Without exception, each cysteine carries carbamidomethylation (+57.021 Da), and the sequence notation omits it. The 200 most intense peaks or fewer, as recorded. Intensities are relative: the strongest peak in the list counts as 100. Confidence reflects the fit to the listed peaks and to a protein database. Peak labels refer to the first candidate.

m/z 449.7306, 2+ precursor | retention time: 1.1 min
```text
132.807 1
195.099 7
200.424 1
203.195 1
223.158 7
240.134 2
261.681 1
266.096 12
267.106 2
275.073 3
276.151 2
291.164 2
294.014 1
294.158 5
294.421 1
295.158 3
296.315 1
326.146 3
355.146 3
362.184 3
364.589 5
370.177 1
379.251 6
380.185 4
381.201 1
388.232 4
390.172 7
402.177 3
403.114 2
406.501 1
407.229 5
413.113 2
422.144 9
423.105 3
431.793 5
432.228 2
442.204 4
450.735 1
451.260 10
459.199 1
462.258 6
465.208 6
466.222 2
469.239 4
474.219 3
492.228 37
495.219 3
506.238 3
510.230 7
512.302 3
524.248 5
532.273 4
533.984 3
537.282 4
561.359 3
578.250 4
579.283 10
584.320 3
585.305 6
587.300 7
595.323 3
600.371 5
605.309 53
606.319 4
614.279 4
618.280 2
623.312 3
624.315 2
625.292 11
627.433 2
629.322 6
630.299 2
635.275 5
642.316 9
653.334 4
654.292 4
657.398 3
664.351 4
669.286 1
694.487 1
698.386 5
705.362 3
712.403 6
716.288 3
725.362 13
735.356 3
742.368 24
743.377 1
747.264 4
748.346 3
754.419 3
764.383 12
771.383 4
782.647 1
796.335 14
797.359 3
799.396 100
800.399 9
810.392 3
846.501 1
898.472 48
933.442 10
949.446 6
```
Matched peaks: 276.151 -> y2+, 492.228 -> y4+, 605.309 -> y5+, 742.368 -> y6+, 799.396 -> y7+, 294.158 -> b3+, 623.312 -> b6+, 474.219 -> y4-H2O+, 587.300 -> y5-H2O+, 624.315 -> b6+ 13C, 743.377 -> y6+ 13C, 800.399 -> y7+ 13C
Best match: VGHIESEK
Confidence: 90%
PTMs: none; Formula: C38H63N11O14; Calculated monoisotopic mass: 897.4556 Da; Precursor error: -9.9 ppm; Explained intensity: 37%; Backbone bonds with an ion: 5 of 7; Measured neutral mass: 897.447 Da; Order not fixed by the main ion series: E5-S6, E7-K8

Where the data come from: Derived from Flavobacterium johnsoniae. Digest: trypsin. MS instrument: timsTOF Pro.